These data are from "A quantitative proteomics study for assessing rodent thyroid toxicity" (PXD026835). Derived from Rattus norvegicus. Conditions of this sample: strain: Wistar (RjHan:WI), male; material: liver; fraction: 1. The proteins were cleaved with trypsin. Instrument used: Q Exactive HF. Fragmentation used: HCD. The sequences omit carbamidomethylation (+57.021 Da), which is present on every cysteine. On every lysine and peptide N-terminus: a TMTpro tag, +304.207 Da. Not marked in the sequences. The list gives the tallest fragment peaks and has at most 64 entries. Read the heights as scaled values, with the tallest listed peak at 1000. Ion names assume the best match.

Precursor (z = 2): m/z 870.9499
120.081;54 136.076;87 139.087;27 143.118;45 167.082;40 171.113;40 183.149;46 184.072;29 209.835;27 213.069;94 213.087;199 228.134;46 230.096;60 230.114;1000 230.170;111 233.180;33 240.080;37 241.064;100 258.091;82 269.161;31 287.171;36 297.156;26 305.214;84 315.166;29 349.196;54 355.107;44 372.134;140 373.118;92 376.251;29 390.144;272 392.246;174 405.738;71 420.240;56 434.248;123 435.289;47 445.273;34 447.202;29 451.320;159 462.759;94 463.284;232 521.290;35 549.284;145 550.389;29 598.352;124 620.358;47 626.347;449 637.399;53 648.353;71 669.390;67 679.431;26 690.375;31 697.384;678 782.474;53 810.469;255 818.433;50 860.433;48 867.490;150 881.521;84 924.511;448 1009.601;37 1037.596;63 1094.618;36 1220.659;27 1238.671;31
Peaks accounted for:
y2	230.114
y3	390.144
b1	392.246
b2	463.284
b3	626.347
b4	697.384
b5	810.469
b6	867.490
b7	924.511
b8	1037.596
b9	1094.618
b11	1238.671
y2-NH3	213.087
y3-H2O	372.134
y3-NH3	373.118
b2-H2O	445.273
b11-H2O	1220.659
a2	435.289
a3	598.352
a4	669.390
a5	782.474
a8	1009.601
LG-CO internal	143.118
LG internal	171.113
LGG internal	228.134
CP-CO internal	230.096
CP internal	258.091
GLGS internal	315.166
Imm-Y	136.076
tag ion	305.214
Putative peptide: SAYALGGLGSGICPN, near certain
PTMs: only the fixed ones | Precursor mass error: +0.9 ppm | Explained intensity: 72% | Bonds covered: 12 of 14 | Source protein: Carbamoyl-phosphate synthase [ammonia], mitochondrial (Cps1, P07756) | Protein positions: 588-602 | Protein's organism: Rattus norvegicus | Cleavage: one end was not made by the enzyme